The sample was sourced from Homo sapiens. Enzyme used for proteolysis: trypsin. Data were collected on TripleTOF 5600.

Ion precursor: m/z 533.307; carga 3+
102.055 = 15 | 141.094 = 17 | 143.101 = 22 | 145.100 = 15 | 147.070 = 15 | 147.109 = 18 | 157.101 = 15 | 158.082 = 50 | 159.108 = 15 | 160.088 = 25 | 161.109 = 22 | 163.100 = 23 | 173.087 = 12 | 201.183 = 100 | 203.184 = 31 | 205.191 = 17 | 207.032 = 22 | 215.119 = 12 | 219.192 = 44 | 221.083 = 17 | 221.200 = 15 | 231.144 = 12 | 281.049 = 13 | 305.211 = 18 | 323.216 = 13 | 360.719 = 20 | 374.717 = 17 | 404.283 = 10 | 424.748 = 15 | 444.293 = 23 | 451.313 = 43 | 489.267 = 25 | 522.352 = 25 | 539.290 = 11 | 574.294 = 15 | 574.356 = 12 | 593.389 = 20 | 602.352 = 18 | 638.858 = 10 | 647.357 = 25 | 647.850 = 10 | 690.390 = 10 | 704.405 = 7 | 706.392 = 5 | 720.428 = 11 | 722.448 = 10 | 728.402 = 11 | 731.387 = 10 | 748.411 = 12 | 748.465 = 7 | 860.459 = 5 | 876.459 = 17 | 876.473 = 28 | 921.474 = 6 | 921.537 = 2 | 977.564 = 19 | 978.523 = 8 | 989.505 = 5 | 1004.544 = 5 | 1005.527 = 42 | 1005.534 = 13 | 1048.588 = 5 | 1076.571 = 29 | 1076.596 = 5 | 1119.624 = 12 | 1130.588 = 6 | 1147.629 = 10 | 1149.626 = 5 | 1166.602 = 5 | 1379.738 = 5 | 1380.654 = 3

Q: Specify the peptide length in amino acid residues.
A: 9 amino acid residues.

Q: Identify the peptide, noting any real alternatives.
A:
#1 (itraq8)-RGTEQEAAK(itraq8) (98%)

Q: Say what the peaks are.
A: 102.055 -> imm. E, 305.211 -> cleaved tag, 374.717 -> b4^2+, 451.313 -> y1, 522.352 -> y2, 574.294 -> b8^2+, 593.389 -> y3, 602.352 -> b3-17, 720.428 -> a4, 722.448 -> y4, 731.387 -> b4-17, 748.411 -> b4, 876.473 -> b5, 1005.527 -> b6, 1076.571 -> b7, 1130.588 -> b8-17